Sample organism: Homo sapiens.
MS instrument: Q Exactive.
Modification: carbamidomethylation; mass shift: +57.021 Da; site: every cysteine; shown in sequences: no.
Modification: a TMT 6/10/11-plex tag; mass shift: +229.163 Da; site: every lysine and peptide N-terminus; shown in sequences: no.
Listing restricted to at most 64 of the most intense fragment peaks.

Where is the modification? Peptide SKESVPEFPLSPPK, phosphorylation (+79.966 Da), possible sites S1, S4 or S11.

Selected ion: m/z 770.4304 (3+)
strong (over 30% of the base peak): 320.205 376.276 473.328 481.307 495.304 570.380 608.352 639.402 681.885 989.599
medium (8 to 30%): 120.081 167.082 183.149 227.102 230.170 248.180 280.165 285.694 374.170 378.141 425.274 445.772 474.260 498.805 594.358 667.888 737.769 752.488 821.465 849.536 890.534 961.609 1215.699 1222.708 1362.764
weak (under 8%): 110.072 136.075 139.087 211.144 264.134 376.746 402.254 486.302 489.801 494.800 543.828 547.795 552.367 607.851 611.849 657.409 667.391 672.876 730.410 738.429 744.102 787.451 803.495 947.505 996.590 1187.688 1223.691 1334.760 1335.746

For b5(2+) at 495.304, b7(2+) at 608.352 and b8(2+) at 681.885, S11 gives a match and placement on S4 gives none. The ions b5(2+) at 495.304, b7(2+) at 608.352 and b8(2+) at 681.885 fit S11 and not S1. S11 is the site: SKESVPEFPLS[+79.9663]PPK.

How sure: confident
Matched peaks: 570.38 -> y3 | 608.35 -> b7(2+) | 681.89 -> b8(2+) | 495.30 -> b5(2+) | 376.28 -> y1 | 320.21 -> y4-98(2+) | 473.33 -> y2 | 639.40 -> y4-98 | 989.60 -> b5 | 849.54 -> y6-98 | 737.77 -> prec-98(3+) | 230.17 -> tag ion | 1362.76 -> b8 | 445.77 -> b4(2+) | 1215.70 -> b7 | 285.69 -> y3(2+) | 821.47 -> b11-98(2+) | 890.53 -> b4 | 474.26 -> y6(2+) | 961.61 -> a5 | 752.49 -> y5-98 | 374.17 -> PEF internal | 227.10 -> PE internal | 120.08 -> imm. F | 425.27 -> y6-98(2+) | 498.81 -> y7-98(2+) | 1222.71 -> y9-98 | 378.14 -> PLS[+79.9663] internal | 183.15 -> PL-28 internal | 1334.76 -> a8 | 211.14 -> PL internal | 376.75 -> y5-98(2+) | 402.25 -> b3(2+) | 543.83 -> b6(2+) | 803.50 -> b3 | 730.41 -> b9(2+) | 947.51 -> y6 | 1187.69 -> a7 | 547.80 -> y7(2+) | 1223.69 -> y9-98 iso1 | 486.30 -> b5-18(2+) | 611.85 -> y9-98(2+) | 552.37 -> y3-18 | 1335.75 -> a8 iso1 | 672.88 -> b8-18(2+)